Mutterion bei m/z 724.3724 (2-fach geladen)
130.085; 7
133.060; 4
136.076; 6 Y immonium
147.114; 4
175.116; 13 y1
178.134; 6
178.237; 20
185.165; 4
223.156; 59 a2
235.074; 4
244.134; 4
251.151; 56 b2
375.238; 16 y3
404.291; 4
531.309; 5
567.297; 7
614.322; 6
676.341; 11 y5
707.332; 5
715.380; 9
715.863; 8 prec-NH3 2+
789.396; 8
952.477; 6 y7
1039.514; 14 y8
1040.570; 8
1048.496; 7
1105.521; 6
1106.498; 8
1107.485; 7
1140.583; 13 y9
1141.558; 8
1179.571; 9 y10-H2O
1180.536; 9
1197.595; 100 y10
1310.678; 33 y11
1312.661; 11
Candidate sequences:
#1 HLGTSYLWDTVR 99%
Formula: C66H98N18O19
Calculated monoisotopic mass: 1446.7256 Da
Error: +3.2 ppm
Explained intensity: 68%
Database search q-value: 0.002
Neutral mass: 1446.730 Da

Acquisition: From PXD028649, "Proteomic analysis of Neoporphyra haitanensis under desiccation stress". Sampled organism(s): Pyropia haitanensis. Sample conditions: material: thalli; treatment: desiccation to 5% relative water content. Cleaved with trypsin. Fragmentation by HCD; spectra measured on Orbitrap Fusion Lumos.